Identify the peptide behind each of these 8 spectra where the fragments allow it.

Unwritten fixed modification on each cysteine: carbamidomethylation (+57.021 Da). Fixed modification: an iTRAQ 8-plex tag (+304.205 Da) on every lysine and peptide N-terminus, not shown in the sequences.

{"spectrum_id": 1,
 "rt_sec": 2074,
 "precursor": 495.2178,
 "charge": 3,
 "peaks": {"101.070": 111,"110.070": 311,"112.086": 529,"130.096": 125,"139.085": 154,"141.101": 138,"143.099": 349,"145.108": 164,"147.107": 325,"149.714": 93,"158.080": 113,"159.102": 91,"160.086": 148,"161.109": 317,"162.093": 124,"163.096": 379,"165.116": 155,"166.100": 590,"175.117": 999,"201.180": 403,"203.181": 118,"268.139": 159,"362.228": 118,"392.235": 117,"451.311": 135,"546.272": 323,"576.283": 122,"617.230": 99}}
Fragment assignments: none made
Call: unassigned
Observed mass: 1482.632 Da

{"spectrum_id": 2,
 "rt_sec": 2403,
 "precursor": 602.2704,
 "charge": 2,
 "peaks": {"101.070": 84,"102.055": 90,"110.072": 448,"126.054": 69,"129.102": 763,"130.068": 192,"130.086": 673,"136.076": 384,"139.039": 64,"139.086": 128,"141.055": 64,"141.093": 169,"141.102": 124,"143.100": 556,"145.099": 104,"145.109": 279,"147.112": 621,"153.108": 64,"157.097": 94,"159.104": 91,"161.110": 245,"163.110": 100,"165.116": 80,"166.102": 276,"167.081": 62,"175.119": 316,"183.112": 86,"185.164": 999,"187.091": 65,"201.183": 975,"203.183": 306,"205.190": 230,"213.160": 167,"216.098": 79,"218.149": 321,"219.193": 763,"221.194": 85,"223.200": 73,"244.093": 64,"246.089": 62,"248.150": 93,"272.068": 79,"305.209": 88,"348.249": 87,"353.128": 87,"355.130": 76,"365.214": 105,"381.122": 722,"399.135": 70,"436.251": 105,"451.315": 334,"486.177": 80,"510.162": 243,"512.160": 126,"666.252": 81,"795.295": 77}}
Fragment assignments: none made
Call: unknown
Observed mass: 1202.526 Da

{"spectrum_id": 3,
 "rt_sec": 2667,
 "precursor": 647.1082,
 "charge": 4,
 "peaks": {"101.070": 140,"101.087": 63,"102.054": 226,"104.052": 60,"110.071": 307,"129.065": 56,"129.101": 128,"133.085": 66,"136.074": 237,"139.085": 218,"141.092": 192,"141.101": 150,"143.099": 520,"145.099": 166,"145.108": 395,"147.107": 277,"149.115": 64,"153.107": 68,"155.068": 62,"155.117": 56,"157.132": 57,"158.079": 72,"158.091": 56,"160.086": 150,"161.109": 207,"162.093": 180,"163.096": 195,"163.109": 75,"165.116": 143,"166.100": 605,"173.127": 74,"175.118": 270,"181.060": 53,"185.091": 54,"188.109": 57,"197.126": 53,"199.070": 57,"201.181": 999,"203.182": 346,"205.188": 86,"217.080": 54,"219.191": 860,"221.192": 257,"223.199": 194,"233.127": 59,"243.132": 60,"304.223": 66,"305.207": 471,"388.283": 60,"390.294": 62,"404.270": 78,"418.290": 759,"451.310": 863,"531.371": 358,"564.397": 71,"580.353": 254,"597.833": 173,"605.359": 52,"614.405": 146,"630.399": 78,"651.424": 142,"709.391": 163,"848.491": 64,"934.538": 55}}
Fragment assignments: none made
Call: no confident match
Observed mass: 2584.404 Da

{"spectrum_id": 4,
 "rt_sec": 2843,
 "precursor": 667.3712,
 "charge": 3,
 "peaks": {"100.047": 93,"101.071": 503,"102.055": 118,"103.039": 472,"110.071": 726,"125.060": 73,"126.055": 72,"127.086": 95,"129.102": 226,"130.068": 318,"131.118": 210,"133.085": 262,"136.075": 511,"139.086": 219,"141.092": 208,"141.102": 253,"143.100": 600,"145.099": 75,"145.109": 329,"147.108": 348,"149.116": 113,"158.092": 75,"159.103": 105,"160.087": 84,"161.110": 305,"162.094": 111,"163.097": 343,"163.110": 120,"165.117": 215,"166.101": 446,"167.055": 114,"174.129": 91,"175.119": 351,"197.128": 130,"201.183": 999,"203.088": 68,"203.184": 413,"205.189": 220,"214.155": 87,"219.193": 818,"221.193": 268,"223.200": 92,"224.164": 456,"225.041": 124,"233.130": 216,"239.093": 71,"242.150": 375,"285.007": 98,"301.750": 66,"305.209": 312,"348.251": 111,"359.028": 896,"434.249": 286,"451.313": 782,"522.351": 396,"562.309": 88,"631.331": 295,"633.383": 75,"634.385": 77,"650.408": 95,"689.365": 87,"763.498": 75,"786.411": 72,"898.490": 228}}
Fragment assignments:
- 451.31: y1
- 522.35: y2
- 650.41: y3
- 763.50: y4
- 434.25: b1
- 562.31: b2
- 633.38: y3-NH3
- 631.33: b3-H3PO4
- 898.49: b6-H3PO4
- 101.07: Imm-Q
- 102.06: Imm-E
- 305.21: tag ion
Call: EQS(+79.97)PGLLQLQAK
Confidence: fairly confident, 90%
Explained intensity: 20% | Bonds covered: 6 of 11 | Taxon: Drosophila melanogaster | Observed mass: 1999.092 Da

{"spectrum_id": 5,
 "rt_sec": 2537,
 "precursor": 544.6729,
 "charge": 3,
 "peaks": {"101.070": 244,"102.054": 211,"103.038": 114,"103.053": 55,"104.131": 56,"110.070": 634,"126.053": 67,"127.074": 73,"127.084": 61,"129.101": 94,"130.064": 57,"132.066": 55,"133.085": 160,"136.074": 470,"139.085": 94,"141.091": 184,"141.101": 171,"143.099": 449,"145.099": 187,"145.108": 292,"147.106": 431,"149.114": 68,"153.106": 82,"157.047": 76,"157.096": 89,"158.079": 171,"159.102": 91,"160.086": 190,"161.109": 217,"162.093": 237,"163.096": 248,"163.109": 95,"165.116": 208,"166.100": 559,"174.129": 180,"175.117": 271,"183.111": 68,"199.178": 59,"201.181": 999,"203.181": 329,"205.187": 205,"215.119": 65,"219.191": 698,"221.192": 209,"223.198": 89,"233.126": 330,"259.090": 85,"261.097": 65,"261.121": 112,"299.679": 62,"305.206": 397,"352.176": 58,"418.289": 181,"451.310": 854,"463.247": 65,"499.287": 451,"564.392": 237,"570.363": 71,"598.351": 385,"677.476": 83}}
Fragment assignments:
- 451.31: y1
- 564.39: y2
- 677.48: y3
- 499.29: b2
- 598.35: b3
- 299.68: b3(2+)
- 110.07: Imm-H
- 136.07: Imm-Y
- 305.21: tag ion
Call: HGVPPYLLK
Confidence: tentative, 45%
Observed mass: 1630.997 Da

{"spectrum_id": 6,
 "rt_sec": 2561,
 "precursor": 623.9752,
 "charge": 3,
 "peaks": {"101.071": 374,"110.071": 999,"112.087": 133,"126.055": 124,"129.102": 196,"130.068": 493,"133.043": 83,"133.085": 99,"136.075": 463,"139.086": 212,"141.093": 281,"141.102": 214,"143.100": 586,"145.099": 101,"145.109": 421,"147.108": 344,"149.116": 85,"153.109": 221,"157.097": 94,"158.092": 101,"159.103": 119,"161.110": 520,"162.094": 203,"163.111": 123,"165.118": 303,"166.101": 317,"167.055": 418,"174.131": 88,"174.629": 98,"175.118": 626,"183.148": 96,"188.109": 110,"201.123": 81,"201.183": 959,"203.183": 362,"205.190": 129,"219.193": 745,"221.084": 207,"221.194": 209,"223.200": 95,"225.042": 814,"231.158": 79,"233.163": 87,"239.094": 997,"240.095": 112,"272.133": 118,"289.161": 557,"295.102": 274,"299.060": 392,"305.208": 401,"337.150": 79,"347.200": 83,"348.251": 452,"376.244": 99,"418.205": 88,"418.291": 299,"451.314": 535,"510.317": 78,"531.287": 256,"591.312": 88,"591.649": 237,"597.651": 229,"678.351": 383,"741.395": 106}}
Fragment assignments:
- 175.12: y1
- 289.16: y2
- 418.21: y3
- 531.29: y4
- 678.35: y5
- 231.16: b1(2+)
- 158.09: y1-NH3
- 272.13: y2-NH3
- 591.31: precursor-H3PO4(3+)
- 112.09: Imm-R-NH3
- 136.08: Imm-Y
Call: RY(+79.97)SNSSIFLENR
Confidence: tentative, 40%
Competing matches: RYSNSS(+79.97)IFLENR (doubtful, 20%); RYSNS(+79.97)SIFLENR (doubtful, 10%); RYS(+79.97)NSSIFLENR (doubtful, 5%)
The peaks do not settle the modification site.
Observed mass: 1868.904 Da

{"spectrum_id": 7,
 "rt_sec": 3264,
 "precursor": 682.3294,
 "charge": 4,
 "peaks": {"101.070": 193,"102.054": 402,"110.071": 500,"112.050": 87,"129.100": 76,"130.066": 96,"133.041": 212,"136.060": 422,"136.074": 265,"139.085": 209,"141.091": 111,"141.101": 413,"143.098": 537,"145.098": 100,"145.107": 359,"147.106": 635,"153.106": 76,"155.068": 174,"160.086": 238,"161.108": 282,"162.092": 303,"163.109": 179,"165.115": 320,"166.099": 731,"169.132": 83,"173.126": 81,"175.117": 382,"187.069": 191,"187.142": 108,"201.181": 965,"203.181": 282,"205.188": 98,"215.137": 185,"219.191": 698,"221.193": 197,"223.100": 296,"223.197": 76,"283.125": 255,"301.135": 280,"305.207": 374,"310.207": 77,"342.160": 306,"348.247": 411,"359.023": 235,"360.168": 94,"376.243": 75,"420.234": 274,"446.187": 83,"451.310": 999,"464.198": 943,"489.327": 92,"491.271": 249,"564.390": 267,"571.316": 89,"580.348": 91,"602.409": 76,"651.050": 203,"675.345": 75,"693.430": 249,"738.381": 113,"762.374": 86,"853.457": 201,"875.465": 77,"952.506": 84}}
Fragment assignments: none made
Call: none found
Observed mass: 2725.288 Da

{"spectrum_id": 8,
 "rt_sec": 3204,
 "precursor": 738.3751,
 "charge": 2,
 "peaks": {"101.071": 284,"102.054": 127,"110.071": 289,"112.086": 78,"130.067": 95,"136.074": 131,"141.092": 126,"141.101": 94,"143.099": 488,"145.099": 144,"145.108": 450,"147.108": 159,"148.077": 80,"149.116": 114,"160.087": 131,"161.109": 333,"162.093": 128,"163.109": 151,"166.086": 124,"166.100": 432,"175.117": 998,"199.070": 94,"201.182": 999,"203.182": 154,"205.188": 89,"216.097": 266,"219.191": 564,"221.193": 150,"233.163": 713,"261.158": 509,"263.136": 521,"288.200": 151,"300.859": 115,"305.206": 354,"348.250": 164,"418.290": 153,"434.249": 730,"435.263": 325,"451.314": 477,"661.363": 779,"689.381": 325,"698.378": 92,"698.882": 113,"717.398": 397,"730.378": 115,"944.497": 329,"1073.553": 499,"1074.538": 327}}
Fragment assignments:
- 175.12: y1
- 288.20: y2
- 435.26: y3
- 661.36: y5
- 434.25: b1
- 730.38: y6-H3PO4
- 944.50: y8-H3PO4
- 717.40: b4-H3PO4
- 689.38: precursor-H3PO4(2+)
- 102.05: Imm-E
- 112.09: Imm-R-NH3
- 305.21: tag ion
Call: ETLS(+79.97)PEFLR
Confidence: leaning, 80%
Observed mass: 1474.736 Da

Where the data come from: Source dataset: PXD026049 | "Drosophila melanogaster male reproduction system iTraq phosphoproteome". Source species: Drosophila melanogaster. Recorded for this sample: material: male reproductive system (testis, accessory gland, ejaculatory duct, ejaculatory bulb); extract: TiO2 phosphopeptide enrichment; mixed conditions: Wolbachia wMel-infected and uninfected males, 3 replicates each. Enzyme used for proteolysis: trypsin. Acquisition details: instrument Q Exactive HF, fragmentation HCD.